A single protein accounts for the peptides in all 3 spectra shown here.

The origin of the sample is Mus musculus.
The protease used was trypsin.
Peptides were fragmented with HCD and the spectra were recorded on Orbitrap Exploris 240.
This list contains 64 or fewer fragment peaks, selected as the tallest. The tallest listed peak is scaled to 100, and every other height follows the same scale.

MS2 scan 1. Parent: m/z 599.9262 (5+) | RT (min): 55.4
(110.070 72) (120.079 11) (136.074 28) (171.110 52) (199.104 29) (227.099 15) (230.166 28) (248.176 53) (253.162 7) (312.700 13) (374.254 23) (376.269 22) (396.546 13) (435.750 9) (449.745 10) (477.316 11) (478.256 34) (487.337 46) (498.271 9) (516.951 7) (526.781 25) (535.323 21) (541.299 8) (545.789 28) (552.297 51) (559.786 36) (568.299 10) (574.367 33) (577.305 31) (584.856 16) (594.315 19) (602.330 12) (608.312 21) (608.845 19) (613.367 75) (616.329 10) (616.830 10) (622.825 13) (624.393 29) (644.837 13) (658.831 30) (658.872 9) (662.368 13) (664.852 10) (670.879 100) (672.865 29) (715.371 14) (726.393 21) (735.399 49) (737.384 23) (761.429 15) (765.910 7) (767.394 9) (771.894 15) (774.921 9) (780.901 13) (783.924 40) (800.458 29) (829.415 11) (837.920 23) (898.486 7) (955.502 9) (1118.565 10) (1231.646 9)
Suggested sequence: (tmt)-TPPASLYHGYLPEN(deam)GVLRPEPTK(tmt)
Confidence: 0.98
Other contenders: none in contention
Assignments: 110.070 [H immonium], 136.074 [Y immonium], 230.166 [tag ion], 376.269 [y1], 477.316 [y2], 535.323 [y7++], 568.299 [b9-H2O++], 574.367 [y3], 577.305 [b9++], 584.856 [y8++], 613.367 [y9++], 658.831 [b10++], 662.368 [y10-NH3++], 670.879 [y10++], 715.371 [b11++], 726.393 [y11-H2O++], 735.399 [y11++], 774.921 [y12-H2O++], 783.924 [y12++], 800.458 [y5]

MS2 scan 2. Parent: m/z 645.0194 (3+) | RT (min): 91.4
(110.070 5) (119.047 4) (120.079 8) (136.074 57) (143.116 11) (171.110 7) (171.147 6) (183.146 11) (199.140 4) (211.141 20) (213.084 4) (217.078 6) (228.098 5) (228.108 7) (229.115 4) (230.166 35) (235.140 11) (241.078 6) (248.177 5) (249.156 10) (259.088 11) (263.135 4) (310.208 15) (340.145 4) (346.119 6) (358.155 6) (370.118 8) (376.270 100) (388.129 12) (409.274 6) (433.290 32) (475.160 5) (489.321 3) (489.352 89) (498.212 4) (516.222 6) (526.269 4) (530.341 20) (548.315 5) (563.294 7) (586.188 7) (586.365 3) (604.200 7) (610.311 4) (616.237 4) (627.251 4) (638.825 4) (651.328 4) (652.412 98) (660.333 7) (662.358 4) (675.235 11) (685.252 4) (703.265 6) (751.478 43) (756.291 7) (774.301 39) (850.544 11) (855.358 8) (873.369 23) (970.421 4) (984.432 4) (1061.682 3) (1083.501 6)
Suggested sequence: VASEEEEVPLVVYLK(tmt)
Confidence: 0.99
Other contenders: none in contention
Assignments: 136.074 [Y immonium], 143.116 [a2], 171.110 [b2], 171.147 [VV-CO internal], 183.146 [PL-CO internal], 199.140 [VV internal], 211.141 [PL internal], 217.078 [SE internal], 229.115 [EV internal], 230.166 [tag ion], 235.140 [VY-CO internal], 241.078 [EE-H2O internal], 259.088 [EE internal], 263.135 [VY internal], 310.208 [VPL internal], 340.145 [EEV-H2O internal], 346.119 [SEE internal], 358.155 [EEV internal], 370.118 [EEE-H2O internal], 376.270 [y1], 388.129 [EEE internal], 409.274 [VPLV internal], 475.160 [SEEE internal], 489.352 [y2], 498.212 [b5-H2O], 516.222 [b5], 627.251 [b6-H2O], 652.412 [y3], 751.478 [y4], 756.291 [b7-H2O], 774.301 [b7], 850.544 [y5], 855.358 [b8-H2O], 873.369 [b8], 970.421 [b9], 1083.501 [b10]

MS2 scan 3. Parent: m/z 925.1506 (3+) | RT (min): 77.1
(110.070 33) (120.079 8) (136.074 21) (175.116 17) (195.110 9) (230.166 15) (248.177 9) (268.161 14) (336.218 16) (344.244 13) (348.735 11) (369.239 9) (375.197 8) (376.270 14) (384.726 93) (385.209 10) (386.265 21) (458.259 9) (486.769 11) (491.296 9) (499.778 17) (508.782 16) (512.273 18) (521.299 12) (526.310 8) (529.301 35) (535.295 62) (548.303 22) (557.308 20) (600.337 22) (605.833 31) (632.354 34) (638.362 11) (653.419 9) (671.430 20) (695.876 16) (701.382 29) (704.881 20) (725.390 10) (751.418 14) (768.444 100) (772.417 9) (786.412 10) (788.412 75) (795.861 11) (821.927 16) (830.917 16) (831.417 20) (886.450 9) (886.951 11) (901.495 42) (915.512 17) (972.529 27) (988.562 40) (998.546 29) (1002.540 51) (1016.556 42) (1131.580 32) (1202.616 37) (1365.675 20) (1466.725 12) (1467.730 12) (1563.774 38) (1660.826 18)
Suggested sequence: (tmt)-RPLGN(deam)FTPPPTYAETLSTAPVASR
Confidence: 0.99
Other contenders: none in contention
Assignments: 120.079 [F immonium], 136.074 [Y immonium], 175.116 [y1], 195.110 [PP internal], 230.166 [tag ion], 268.161 [PLG internal], 384.726 [b5++], 386.265 [b1], 458.259 [b6++], 499.778 [b7-H2O++], 508.782 [b7++], 512.273 [y5-NH3], 529.301 [y5], 548.303 [b8-H2O++], 557.308 [b8++], 600.337 [y6], 605.833 [b9++], 653.419 [b4], 695.876 [b11-H2O++], 701.382 [y7], 704.881 [b11++], 751.418 [b5-NH3], 768.444 [b5], 786.412 [b12++], 788.412 [y8], 821.927 [b13++], 830.917 [y16++], 831.417 [y16++ isotope], 886.450 [b14++], 886.951 [b14++ isotope], 901.495 [y9], 915.512 [b6], 988.562 [a7], 998.546 [b7-H2O], 1002.540 [y10], 1016.556 [b7], 1131.580 [y11], 1202.616 [y12], 1365.675 [y13], 1466.725 [y14], 1467.730 [y14 isotope], 1563.774 [y15], 1660.826 [y16]

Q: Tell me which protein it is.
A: Synaptopodin (Synpo, Q8CC35).

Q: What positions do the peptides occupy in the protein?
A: VASEEEEVPLVVYLK (256-270), RPLGNFTPPPTYAETLSTAPVASR (541-564), TPPASLYHGYLPENGVLRPEPTK (769-791).

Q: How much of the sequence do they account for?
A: They cover 7% of the protein, 62 of its 929 residues.